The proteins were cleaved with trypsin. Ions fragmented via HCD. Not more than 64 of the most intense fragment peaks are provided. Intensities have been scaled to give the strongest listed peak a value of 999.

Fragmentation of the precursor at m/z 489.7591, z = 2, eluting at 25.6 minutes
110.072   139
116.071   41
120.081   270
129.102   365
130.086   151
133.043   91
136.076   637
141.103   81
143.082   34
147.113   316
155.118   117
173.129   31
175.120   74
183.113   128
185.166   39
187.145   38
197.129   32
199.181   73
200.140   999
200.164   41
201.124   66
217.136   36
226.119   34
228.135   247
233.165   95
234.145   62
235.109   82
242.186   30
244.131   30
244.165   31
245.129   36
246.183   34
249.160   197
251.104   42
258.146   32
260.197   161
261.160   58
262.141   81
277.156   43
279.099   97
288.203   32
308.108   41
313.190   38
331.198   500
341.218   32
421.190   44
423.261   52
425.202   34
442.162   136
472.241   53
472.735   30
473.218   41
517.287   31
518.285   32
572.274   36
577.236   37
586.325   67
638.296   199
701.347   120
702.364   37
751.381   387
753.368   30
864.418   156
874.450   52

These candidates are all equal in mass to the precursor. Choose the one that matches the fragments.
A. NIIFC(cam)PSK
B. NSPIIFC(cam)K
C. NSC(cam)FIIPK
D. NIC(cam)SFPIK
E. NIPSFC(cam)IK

Final answer: A, NIIFC(cam)PSK. Ion matches (b and y): 7 for A, 1 for B, 2 for C, 4 for D and 4 for E.

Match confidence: very strong
Ion assignments: 120.081: Imm-F, 129.102: y1-H2O, 130.086: y1-NH3, 133.043: Imm-C(cam), 147.113: y1, 200.140: a2, 228.135: b2, 233.165: internal IF-CO, 234.145: y2, 261.160: internal IF, 308.108: internal FC(cam), 313.190: y3-H2O, 331.198: y3, 341.218: b3, 421.190: internal IFC(cam), 473.218: y4-H2O, 638.296: y5, 751.381: y6